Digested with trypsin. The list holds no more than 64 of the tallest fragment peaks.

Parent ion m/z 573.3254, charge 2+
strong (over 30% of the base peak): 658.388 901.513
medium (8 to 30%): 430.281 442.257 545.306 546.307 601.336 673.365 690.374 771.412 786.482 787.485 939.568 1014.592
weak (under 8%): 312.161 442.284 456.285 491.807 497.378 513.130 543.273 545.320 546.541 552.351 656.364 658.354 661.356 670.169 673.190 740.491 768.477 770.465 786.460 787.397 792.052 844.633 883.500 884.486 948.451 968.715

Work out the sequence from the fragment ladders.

Taking the precursor at m/z 573.3254 with its charge of 2+, we get a neutral mass of 1144.636 Da.

y ladder from the C-terminus, baseline water + proton = 19.018:
y? 430.281: +411.263 = an open gap
y? 545.306: +115.025 = D
y? 658.388: +113.082 = L/I
y? 786.482: +128.094 = K
y? 901.513: +115.031 = D
y? 1014.592: +113.079 = L/I
The whole peptide (MH+) lies 131.05 above the last y ion, matching M

b-ion series, N-terminus onward, starting at 1.007 (a proton):
b? 601.336: +600.329 = an open gap
b? 787.397: +186.061 = a gap that could be W, or A + D, or E + G
MH+ less water exceeds the last b ion by 340.24, corresponding to an open gap

Across the two ladders, b 787.397 to the complement of y 430.281: 71.03 = A

Partial sequence: MLDKLDA[gap 340.24]. L stands for leucine or isoleucine, which have the same mass.

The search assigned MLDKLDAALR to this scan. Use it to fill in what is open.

ALR weighs 340.222, for the gap of 340.24.
Peptide mass: 1144.627 Da (calculated).

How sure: 99%
Peak assignments: 430.281 (y4) | 442.257 (y8-H2O^2) | 545.306 (y5) | 601.336 (b5) | 658.388 (y6) | 768.477 (y7-H2O) | 786.482 (y7) | 787.397 (b7) | 883.500 (y8-H2O) | 884.486 (y8-NH3) | 901.513 (y8) | 1014.592 (y9)